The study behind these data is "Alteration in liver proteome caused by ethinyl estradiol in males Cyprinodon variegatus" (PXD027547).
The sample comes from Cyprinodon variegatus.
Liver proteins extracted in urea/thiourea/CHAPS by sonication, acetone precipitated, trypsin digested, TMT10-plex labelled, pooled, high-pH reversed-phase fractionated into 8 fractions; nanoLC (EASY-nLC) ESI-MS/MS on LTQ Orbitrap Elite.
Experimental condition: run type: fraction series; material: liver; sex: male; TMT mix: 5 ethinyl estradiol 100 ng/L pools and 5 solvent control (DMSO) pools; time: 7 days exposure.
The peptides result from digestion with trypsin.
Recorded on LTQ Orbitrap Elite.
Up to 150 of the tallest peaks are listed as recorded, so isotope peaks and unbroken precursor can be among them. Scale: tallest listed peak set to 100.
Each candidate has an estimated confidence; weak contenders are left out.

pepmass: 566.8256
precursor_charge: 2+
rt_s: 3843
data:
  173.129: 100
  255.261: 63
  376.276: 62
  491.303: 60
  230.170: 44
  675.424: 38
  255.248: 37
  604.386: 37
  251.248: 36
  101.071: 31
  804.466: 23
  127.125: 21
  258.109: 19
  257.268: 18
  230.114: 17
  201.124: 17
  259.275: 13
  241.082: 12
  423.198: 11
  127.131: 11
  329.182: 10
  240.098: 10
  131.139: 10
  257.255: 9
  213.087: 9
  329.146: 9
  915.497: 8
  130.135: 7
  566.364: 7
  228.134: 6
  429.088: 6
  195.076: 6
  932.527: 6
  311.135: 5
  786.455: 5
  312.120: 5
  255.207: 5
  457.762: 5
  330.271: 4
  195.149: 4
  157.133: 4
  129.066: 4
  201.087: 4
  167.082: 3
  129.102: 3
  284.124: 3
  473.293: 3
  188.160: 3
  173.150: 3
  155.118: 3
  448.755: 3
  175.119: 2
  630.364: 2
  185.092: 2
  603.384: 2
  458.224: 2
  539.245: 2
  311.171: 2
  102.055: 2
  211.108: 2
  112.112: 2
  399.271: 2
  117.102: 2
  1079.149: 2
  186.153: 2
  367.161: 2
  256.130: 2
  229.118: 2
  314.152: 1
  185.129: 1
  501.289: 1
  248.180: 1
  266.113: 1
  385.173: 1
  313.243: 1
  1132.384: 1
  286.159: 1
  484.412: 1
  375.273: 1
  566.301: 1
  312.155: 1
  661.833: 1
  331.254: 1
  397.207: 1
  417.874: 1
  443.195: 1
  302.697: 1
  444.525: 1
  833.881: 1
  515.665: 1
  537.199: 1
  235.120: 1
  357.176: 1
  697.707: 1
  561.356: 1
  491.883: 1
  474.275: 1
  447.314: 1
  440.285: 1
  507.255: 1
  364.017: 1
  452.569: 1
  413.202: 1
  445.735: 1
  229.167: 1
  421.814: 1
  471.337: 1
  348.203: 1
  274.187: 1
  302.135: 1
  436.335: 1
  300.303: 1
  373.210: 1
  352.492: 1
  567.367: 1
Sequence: TVQEALDK[+229.1629]
Posterior probability: 0.99
Modified residues: a TMT 6/10/11-plex tag on K8 | Calculated mass: 1131.6338 Da | Mass error: +2.5 ppm | Bonds covered: 6 of 7 | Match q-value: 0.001 | Measured neutral mass: 1131.637 Da | Order taken from the database: T1-V2
Explained peaks: immonium Q at 101.071; immonium E at 102.055; reporter ion at 127.125; reporter ion at 127.131; reporter ion at 130.135; reporter ion at 131.139; int(AL-CO) at 157.133; a(2) at 173.129; int(AL) at 185.129; int(EA) at 201.087; b(2) at 201.124; int(VQ) at 228.134; int(LD) at 229.118; int(QE-CO) at 230.114; cleaved tag at 230.170; int(QE-H2O) at 240.098; int(QE) at 258.109; int(QEA-H2O) at 311.135; b(3)-H2O at 311.171; b(3)-NH3 at 312.155; int(QEA) at 329.146; b(3) at 329.182; int(VQE) at 357.176; y(1) at 376.276; y(6)-H2O^2 at 457.762; b(4) at 458.224; y(2)-H2O at 473.293; y(2)-NH3 at 474.275; y(2) at 491.303; y(3) at 604.386; y(4) at 675.424; y(5)-H2O at 786.455; y(5) at 804.466; y(6)-NH3 at 915.497; y(6) at 932.527